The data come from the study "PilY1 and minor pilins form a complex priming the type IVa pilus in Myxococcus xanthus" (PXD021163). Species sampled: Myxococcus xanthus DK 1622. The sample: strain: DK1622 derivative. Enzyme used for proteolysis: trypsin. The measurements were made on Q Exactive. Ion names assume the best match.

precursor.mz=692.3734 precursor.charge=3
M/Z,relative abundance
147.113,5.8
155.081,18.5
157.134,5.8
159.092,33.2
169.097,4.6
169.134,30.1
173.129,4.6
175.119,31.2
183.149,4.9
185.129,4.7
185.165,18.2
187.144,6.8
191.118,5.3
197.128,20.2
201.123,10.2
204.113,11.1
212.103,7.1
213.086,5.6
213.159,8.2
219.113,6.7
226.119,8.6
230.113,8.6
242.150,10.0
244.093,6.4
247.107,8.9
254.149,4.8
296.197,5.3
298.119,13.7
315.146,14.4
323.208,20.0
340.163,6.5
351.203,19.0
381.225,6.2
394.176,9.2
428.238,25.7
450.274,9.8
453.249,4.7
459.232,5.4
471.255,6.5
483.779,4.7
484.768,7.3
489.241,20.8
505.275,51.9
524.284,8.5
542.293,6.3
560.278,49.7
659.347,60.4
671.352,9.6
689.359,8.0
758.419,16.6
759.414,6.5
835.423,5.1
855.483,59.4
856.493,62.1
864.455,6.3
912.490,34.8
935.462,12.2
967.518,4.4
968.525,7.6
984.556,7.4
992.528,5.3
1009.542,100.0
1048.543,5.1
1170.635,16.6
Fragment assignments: 155.081 PG internal, 157.134 LA-CO internal, 169.134 PV-CO internal, 175.119 y1, 185.129 LA internal, 191.118 AF-CO internal, 197.128 PV internal, 212.103 b3-H2O, 219.113 AF internal, 230.113 b3, 242.150 QL internal, 244.093 QD internal, 254.149 GPV internal, 296.197 PVV internal, 340.163 b4-H2O, 351.203 PGPV internal, 428.238 y8++, 450.274 PGPVV internal, 453.249 b5-H2O, 471.255 b5, 489.241 y4, 505.275 y10++, 524.284 b6-H2O, 542.293 b6, 560.278 y5, 659.347 y6, 671.352 b7-H2O, 689.359 b7, 758.419 y7, 912.490 y9, 935.462 b9-H2O, 1009.542 y10, 1048.543 b10-H2O
Possible identities:
#1 AGTQLAFYTLPGPVVAAQDR, fairly high, 90%
Formula: C94H147N25O28
Error: +6.6 ppm
Cleavages seen: 12 of 19
Source protein: Lipoprotein (MXAN_3103, Q1D7R7)
Residues: 638-657
Protein's organism: Myxococcus xanthus